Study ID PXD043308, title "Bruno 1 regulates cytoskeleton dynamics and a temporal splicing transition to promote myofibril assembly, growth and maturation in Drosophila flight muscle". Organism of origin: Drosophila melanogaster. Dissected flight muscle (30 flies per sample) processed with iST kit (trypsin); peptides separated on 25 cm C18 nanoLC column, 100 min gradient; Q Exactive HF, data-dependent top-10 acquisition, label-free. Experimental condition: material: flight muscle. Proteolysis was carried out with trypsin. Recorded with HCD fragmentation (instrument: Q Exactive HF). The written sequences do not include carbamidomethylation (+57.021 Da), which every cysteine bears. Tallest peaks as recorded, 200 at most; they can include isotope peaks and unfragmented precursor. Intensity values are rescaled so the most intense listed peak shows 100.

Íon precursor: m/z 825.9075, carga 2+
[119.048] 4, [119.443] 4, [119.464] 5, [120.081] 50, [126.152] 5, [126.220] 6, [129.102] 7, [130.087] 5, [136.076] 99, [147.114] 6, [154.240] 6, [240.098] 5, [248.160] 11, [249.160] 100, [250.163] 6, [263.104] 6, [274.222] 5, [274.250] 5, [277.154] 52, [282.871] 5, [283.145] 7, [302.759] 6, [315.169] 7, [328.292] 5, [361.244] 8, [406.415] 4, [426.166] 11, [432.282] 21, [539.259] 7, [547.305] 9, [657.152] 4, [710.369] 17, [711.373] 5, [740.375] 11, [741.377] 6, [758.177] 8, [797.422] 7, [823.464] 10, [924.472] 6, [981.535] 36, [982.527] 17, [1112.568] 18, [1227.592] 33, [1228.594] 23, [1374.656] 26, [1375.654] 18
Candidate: LYFDMGTLYDALTK 99%
Molecular formula: C77H115N15O23S
Theoretical neutral mass: 1649.8011 Da
Share of listed intensity explained: 81%
Cleavages seen: 11 of 13
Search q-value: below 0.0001
From protein: Glutathione S-transferase D7 (GstD7, Q9VG93)
Organism: Drosophila melanogaster
Residues whose order the peaks leave open: L1-Y2, G6-T7
Explained peaks:
147.114  y1
248.160  y2
361.244  y3
432.282  y4
547.305  y5
710.369  y6
823.464  y7
981.535  y9
1112.568  y10
1227.592  y11
1374.656  y12
277.154  b2
539.259  b4
129.102  y1-H2O
130.087  y1-NH3
249.160  a2
263.104  int FD
426.166  int YFD
120.081  immonium F
136.076  immonium Y
250.163  a2 M+1
711.373  y6 M+1
1228.594  y11 M+1
1375.654  y12 M+1